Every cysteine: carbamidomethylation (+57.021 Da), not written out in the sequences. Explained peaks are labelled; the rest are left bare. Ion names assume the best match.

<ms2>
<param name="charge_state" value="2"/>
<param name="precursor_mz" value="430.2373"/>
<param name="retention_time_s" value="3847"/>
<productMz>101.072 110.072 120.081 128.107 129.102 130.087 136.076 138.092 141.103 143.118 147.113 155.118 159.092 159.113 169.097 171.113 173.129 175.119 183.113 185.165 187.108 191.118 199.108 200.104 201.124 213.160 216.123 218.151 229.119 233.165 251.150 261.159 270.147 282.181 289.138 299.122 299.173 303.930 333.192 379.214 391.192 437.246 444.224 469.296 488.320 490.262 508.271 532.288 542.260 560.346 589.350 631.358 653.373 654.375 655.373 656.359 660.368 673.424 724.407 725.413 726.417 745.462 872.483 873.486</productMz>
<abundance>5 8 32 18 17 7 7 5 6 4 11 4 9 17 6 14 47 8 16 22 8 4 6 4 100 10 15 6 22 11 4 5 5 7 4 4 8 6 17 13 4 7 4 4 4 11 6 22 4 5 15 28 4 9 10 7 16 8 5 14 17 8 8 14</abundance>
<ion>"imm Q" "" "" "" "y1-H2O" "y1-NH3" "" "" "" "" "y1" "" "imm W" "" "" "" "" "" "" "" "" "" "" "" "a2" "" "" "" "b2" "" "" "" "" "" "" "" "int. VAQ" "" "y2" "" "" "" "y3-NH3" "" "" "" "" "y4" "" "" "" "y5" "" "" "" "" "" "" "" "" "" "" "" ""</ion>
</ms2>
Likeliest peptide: DLVAQWK
Est. probability: 95%
Formula: C40H62N10O11
Calculated monoisotopic mass: 858.4600 Da
Intensity explained: 33%
Source protein: Elongin-A (Eloa, Q8CB77)
Protein positions: 67-73
Measured neutral mass: 858.460 Da

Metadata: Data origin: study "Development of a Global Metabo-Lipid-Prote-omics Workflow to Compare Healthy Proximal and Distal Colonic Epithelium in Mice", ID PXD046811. Sample source (organism): Mus musculus. The sample: genotype: wild type; health: healthy. The protease here was trypsin. The instrument in this experiment was Q Exactive HF-X; ions were fragmented by HCD.